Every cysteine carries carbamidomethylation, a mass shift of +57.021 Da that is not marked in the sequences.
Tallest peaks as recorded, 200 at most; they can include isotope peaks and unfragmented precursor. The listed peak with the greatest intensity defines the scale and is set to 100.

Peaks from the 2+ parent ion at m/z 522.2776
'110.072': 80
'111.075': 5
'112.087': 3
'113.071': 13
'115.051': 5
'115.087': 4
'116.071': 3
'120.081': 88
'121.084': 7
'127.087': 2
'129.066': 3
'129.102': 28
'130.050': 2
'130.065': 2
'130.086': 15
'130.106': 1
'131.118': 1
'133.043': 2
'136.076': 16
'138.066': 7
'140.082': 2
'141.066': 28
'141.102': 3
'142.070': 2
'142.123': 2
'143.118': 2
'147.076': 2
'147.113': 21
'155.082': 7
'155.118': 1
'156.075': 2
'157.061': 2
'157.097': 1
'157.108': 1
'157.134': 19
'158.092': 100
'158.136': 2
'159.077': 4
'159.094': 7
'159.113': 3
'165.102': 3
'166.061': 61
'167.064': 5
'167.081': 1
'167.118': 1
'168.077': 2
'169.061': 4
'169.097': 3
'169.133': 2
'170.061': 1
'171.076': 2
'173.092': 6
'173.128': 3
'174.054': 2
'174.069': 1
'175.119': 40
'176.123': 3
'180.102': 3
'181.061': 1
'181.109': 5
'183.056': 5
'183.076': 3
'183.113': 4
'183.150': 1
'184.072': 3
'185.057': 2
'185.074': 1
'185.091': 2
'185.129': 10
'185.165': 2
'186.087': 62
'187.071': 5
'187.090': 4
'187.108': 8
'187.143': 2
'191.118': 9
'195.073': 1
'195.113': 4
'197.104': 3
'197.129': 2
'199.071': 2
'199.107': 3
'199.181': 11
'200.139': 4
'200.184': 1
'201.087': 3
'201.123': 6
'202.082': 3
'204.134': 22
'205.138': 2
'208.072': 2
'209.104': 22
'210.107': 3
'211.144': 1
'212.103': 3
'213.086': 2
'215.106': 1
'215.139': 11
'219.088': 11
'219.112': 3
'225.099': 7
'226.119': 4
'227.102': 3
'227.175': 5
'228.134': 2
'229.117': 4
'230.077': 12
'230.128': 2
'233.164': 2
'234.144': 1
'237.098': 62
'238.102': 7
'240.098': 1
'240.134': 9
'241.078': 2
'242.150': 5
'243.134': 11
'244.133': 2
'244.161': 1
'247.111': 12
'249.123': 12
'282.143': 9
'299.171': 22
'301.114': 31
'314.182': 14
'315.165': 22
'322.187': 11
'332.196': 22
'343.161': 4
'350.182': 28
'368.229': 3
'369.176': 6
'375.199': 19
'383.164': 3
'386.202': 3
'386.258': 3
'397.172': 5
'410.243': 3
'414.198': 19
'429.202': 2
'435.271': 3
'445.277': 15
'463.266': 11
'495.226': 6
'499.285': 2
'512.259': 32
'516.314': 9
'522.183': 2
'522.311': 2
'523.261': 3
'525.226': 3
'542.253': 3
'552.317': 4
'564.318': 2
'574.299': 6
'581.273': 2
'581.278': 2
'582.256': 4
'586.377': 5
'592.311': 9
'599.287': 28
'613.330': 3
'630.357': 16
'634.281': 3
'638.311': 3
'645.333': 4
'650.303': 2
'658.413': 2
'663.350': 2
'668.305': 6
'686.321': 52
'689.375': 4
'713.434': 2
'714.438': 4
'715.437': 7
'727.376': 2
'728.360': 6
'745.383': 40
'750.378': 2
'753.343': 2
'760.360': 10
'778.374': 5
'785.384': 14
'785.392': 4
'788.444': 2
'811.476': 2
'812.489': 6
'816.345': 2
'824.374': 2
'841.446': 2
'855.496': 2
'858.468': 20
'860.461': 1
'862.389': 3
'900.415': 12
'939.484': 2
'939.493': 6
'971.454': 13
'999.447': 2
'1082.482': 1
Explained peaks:
129.102	y1-H2O
130.086	y1-NH3
147.113	y1
158.092	a2
159.094	a2 13C
168.077	b2-H2O
169.061	b2-NH3
186.087	b2
187.090	b2 13C
187.108	y2-NH3
204.134	y2
205.138	y2 13C
282.143	b3-NH3
299.171	b3
301.114	internal DNA
314.182	y3-H2O
315.165	y3-NH3
332.196	y3
343.161	internal IDN
386.202	a4
397.172	b4-NH3
414.198	b4
445.277	y4
499.285	y5-NH3
516.314	y5
581.273	b6-H2O
582.256	b6-NH3
613.330	y6-NH3
630.357	y6
727.376	y7-H2O
728.360	y7-NH3
745.383	y7
841.446	y8-NH3
858.468	y8
Suggested sequence: NAIDNALQGK
Chance of being right: 99%
Modifications: none; Precursor error: -0.1 ppm; Explained intensity: 32%; Order not shown by the fragments: N1-A2

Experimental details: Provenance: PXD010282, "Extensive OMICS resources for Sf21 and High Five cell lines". Species in the dataset: Spodoptera frugiperda and Trichoplusia ni. Sample details: strain: Sf21; material: cells; extract: tryptic peptides, high pH reversed-phase prefractionated; method: MaxQuant Andromeda peak list, HCD FTMS. The digestion used trypsin. Fragments with a clear isotope pattern were recalculated as singly charged ions.